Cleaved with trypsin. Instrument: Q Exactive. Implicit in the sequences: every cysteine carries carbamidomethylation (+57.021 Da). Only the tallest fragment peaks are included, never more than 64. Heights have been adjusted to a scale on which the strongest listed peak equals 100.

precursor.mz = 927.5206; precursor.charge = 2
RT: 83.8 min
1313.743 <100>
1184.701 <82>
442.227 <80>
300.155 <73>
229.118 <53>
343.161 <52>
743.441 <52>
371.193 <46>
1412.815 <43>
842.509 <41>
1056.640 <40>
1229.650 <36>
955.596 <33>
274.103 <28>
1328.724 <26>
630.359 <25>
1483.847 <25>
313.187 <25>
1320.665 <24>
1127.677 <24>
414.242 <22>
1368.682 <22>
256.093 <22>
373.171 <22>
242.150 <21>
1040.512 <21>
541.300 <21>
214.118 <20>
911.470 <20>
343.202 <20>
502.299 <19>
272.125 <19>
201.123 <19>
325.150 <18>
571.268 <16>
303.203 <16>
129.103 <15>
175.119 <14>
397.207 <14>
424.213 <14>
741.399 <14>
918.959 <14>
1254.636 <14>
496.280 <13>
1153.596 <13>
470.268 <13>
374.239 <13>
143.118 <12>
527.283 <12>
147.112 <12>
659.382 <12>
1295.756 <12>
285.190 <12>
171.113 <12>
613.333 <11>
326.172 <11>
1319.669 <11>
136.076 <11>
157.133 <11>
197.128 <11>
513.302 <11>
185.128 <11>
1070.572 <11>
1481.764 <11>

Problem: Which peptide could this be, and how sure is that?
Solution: VEAAAVEGATLVLQQAGVK
ID confidence: 0.99

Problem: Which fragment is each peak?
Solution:
129.10,y1-H2O
143.12,int AV-CO
147.11,y1
171.11,int AV
201.12,a2
214.12,int AAA
229.12,b2
242.15,int LQ
272.13,int EAA
285.19,y3-H2O
300.16,b3
303.20,y3
313.19,int AAAV
343.16,int EAAA
371.19,b4
374.24,y4
442.23,b5
502.30,y5
513.30,a6
541.30,b6
613.33,y6-NH3
630.36,y6
743.44,y7
842.51,y8
955.60,y9
1056.64,y10
1127.68,y11
1184.70,y12
1313.74,y13
1412.82,y14
1483.85,y15

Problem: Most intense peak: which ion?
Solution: The ion y13 gives the peak at m/z 1313.743; it corresponds to the last 13 residues (EGATLVLQQAGVK), charge 1+.

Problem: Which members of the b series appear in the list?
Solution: b2, b3, b4, b5 and b6.

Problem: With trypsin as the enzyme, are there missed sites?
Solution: The peptide contains none.